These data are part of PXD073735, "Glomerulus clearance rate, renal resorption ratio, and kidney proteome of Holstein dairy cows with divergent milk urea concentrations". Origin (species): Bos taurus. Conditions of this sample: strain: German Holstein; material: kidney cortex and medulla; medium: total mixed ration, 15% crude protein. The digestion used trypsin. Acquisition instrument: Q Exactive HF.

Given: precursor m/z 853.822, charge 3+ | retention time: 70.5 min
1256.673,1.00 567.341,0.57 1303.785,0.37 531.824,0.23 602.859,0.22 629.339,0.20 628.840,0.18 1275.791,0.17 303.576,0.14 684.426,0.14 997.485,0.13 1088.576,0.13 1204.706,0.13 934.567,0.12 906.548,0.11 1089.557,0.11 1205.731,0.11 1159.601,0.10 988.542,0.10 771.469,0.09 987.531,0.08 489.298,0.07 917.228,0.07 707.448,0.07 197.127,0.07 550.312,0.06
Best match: GVAGALRPLVQAAVPATSESPVLDLK [very likely, 90%]
Theoretical neutral mass: 2558.4432 Da
Intensity explained: 82%
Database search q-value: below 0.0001
From protein: Cytochrome b-c1 complex subunit Rieske, mitochondrial (UQCRFS1, P13272)
Observed mass: 2558.444 Da
Order taken from the database: G1-V10, S18-E19, P21-K26
Labelled peaks: 684.426 -> y6 | 771.469 -> y7 | 987.531 -> y9 | 1088.576 -> y10 | 1159.601 -> y11 | 1256.673 -> y12 | 628.840 -> y12^2 | 934.567 -> b10 | 531.824 -> b11^2 | 567.341 -> b12^2 | 1204.706 -> b13 | 602.859 -> b13^2 | 1303.785 -> b14 | 1275.791 -> a14 | 197.127 -> int. VP | 629.339 -> y12^2+i | 988.542 -> y9+i